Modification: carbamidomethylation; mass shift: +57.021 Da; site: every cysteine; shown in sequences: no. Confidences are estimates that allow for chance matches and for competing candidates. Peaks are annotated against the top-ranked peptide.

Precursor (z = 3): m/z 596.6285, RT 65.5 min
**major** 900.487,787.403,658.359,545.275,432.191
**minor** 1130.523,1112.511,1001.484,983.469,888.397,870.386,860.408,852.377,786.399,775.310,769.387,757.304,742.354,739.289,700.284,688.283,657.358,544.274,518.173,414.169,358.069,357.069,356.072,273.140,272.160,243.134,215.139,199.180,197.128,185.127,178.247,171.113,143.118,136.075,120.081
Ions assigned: 787.403: y6 | 545.275: y4 | 658.359: y5 | 432.191: y3 | 900.487: y7 | 143.118: a2 | 870.386: b9-H2O | 888.397: b9 | 769.387: y6-H2O | 757.304: b8-H2O | 272.160: y2 | 215.139: int(IE-CO) | 243.134: int(IE) | 273.140: y4 2+ | 1130.523: b11 | 775.310: b8 | 983.469: b10-H2O | 185.127: y1 | 1001.484: b10 | 171.113: b2 | 1112.511: b11-H2O | 688.283: b7
Sequences that fit:
- GLGTDEDSLIEIICSR[Label:13C(6)15N(4)] - 99%
Modifications: a heavy SILAC label on R16 | Molecular formula: C67[13C]6H124N16[15N]4O29S | Calculated monoisotopic mass: 1786.8646 Da | Precursor mass error: -0.5 ppm | Intensity explained: 82% | Bonds covered: 10 of 15 | Order taken from the database: G1-L2, G3-D7

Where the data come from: Organism of origin: Homo sapiens. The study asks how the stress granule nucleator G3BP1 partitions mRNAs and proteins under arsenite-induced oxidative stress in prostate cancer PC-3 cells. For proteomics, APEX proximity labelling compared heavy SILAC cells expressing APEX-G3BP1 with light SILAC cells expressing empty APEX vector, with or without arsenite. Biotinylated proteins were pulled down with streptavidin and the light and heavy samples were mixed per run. Sample conditions: strain: PC-3; material: cells; extract: streptavidin pull-down of APEX-biotinylated proteins; silac mix: light empty-vector APEX control and heavy APEX-G3BP1. The enzyme used for digestion was trypsin. These are HCD spectra acquired on Orbitrap Fusion Lumos.